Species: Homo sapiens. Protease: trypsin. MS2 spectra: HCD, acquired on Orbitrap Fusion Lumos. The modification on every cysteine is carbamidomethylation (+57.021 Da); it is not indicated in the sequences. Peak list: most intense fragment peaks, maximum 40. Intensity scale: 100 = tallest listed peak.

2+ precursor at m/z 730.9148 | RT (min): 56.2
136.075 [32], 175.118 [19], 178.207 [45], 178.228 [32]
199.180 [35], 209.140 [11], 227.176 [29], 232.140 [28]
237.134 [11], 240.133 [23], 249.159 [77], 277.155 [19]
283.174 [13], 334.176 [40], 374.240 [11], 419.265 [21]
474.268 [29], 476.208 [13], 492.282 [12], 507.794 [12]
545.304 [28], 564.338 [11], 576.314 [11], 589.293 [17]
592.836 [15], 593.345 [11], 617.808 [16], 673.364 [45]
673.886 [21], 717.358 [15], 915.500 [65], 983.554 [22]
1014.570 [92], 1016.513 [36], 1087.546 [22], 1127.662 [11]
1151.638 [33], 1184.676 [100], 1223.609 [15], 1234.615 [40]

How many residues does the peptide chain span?
Length: 12 residues.

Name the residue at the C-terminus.
R (arginine).

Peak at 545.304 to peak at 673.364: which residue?
Subtraction gives 128.060, which matches the residue mass of glutamine (Q) (128.059).

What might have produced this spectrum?
YIGIVK[+114.0429]QAGLER 99%

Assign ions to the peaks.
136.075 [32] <imm(Y)>, 175.118 [19] <y1>, 178.207 [45] <?>, 178.228 [32] <?>
199.180 [35] <?>, 209.140 [11] <?>, 227.176 [29] <?>, 232.140 [28] <?>
237.134 [11] <?>, 240.133 [23] <?>, 249.159 [77] <a2>, 277.155 [19] <b2>
283.174 [13] <?>, 334.176 [40] <b3>, 374.240 [11] <?>, 419.265 [21] <?>
474.268 [29] <y4>, 476.208 [13] <?>, 492.282 [12] <?>, 507.794 [12] <y8^2+>
545.304 [28] <y5>, 564.338 [11] <y9^2+>, 576.314 [11] <?>, 589.293 [17] <?>
592.836 [15] <y10^2+>, 593.345 [11] <?>, 617.808 [16] <?>, 673.364 [45] <y6>
673.886 [21] <?>, 717.358 [15] <?>, 915.500 [65] <y7>, 983.554 [22] <?>
1014.570 [92] <y8>, 1016.513 [36] <?>, 1087.546 [22] <?>, 1127.662 [11] <y9>
1151.638 [33] <?>, 1184.676 [100] <y10>, 1223.609 [15] <?>, 1234.615 [40] <?>

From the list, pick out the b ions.
b2 and b3.

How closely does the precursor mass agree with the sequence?
The m/z should be 730.9146 in theory, so the error is +0.2 ppm.

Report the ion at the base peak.
The ion observed at m/z 1184.676 is y10. It represents the last 10 residues (GIVKQAGLER), charge 1+.